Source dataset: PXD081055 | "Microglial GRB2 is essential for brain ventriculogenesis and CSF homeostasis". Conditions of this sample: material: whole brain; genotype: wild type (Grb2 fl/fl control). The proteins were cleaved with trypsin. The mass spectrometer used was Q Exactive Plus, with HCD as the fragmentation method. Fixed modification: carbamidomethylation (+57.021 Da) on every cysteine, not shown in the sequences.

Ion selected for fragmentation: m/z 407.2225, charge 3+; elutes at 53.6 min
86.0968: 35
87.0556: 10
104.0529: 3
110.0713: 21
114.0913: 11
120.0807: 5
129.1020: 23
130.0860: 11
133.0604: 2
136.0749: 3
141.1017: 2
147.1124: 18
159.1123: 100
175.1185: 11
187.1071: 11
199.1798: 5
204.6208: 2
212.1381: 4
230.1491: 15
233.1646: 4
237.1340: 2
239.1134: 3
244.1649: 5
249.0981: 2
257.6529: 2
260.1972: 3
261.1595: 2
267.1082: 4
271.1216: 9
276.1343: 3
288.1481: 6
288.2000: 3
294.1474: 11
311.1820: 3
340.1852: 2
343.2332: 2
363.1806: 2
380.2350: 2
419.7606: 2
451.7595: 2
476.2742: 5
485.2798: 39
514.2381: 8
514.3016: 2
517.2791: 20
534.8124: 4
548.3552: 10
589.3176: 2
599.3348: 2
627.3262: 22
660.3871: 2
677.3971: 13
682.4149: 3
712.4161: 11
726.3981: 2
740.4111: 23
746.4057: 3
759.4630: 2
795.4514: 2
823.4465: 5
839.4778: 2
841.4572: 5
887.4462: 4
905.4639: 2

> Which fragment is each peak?
| m/z | ion |
|---|---|
| 147.11 | y1 |
| 294.15 | y2 |
| 746.41 | y6 |
| 451.76 | y7^2 |
| 517.28 | y8^2 |
| 187.11 | b2 |
| 129.10 | y1-H2O |
| 130.09 | y1-NH3 |
| 230.15 | y2-CH4SO |
| 276.13 | y2-H2O |
| 343.23 | y3-CH4SO |
| 682.41 | y6-CH4SO |
| 419.76 | y7-CH4SO^2 |
| 485.28 | y8-CH4SO^2 |
| 159.11 | a2 |
| 340.19 | internal-PEL |
| 86.10 | imm(L/I) |
| 104.05 | imm(M) |

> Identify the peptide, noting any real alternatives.
SVMRPELIM[Oxidation]K
Est. probability: 99%